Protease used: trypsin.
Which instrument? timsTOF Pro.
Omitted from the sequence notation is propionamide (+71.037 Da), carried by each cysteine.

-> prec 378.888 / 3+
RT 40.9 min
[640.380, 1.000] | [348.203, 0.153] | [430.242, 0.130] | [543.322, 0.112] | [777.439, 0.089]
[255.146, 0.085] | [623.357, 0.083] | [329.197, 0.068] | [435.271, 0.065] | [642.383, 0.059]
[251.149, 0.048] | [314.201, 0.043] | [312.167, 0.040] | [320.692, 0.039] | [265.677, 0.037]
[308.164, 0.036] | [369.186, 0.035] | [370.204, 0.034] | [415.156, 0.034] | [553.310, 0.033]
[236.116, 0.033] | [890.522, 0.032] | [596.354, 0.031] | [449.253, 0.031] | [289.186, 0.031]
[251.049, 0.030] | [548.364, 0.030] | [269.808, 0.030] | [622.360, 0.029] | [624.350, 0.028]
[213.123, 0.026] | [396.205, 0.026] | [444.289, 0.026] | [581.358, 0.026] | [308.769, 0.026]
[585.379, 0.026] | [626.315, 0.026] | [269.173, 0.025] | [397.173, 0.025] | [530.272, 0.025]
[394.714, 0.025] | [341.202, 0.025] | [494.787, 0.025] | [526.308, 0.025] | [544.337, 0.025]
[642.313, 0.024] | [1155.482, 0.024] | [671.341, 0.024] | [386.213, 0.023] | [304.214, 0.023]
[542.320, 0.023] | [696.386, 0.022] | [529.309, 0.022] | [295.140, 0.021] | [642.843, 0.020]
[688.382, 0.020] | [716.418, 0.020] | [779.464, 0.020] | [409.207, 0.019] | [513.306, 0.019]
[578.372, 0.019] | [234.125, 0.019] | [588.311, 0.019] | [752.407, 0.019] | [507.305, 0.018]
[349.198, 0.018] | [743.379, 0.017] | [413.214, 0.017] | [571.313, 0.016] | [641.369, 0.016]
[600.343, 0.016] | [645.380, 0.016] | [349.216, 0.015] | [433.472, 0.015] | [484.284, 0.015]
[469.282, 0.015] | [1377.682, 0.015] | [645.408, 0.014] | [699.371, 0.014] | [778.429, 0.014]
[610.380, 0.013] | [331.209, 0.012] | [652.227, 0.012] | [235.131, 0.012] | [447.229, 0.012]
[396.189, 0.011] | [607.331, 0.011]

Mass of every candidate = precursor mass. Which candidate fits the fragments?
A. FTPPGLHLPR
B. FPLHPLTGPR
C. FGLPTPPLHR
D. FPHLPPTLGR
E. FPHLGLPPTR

The answer is B.

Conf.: 99%
What each peak is: 329.20: y3+ +GPR; 430.24: y4+ +T; 543.32: y5+ +L; 640.38: y6+ +P; 320.69: y6++; 777.44: y7+ +H; 890.52: y8+ +L; 255.15: y2-NH3+; 312.17: y3-NH3+; 413.21: y4-NH3+; 623.36: y6-NH3+; 251.15: LH internal; 348.20: PLH internal; 449.25: HPLT internal